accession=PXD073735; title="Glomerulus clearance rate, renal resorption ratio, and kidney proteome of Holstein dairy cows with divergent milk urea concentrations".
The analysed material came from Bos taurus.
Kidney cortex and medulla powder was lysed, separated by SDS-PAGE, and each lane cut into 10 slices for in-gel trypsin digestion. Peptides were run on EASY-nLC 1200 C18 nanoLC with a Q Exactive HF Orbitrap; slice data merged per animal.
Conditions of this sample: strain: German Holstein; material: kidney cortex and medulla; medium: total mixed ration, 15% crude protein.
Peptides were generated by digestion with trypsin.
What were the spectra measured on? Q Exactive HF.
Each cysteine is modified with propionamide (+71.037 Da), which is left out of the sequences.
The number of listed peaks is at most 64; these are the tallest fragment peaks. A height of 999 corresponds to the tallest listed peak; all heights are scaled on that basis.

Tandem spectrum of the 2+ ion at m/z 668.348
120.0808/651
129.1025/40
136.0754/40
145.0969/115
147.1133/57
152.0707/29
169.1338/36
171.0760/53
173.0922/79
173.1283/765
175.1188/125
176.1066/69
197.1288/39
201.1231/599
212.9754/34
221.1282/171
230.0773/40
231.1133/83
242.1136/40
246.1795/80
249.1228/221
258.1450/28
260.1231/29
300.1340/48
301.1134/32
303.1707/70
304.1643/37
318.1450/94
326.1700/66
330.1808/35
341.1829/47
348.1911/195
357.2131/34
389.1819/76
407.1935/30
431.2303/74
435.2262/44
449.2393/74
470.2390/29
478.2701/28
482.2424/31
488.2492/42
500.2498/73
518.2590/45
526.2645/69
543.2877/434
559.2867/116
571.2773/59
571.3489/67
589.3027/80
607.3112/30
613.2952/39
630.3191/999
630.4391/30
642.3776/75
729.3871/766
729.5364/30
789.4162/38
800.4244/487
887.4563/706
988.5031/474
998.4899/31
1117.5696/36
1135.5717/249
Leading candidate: SIFTSAVSPAAER (99%)
Formula: C58H94N16O20
Calculated monoisotopic mass: 1334.6830 Da
Share of listed intensity explained: 82%
Backbone bonds with an ion: 9 of 12
Observed mass: 1334.681 Da
Residues the ladder does not order: S1-I2, P9-A11
Peak assignments: 120.08 (imm(F)) | 173.13 (a(2)) | 175.12 (y(1)) | 201.12 (b(2)) | 221.13 (internal FT-CO) | 231.11 (internal FT-H2O) | 242.11 (internal TSA-H2O) | 249.12 (internal FT) | 258.15 (internal SAV) | 260.12 (internal TSA) | 304.16 (y(2)) | 330.18 (b(3)-H2O) | 348.19 (b(3)) | 407.19 (internal FTSA) | 431.23 (b(4)-H2O) | 435.23 (y(9)-H2O++) | 449.24 (b(4)) | 518.26 (b(5)-H2O) | 526.26 (y(5)-NH3) | 543.29 (y(5)) | 559.29 (y(11)-H2O++) | 589.30 (b(6)-H2O) | 607.31 (b(6)) | 613.30 (y(6)-NH3) | 630.32 (y(6)) | 729.39 (y(7)) | 800.42 (y(8)) | 887.46 (y(9)) | 988.50 (y(10)) | 1117.57 (y(11)-H2O) | 1135.57 (y(11))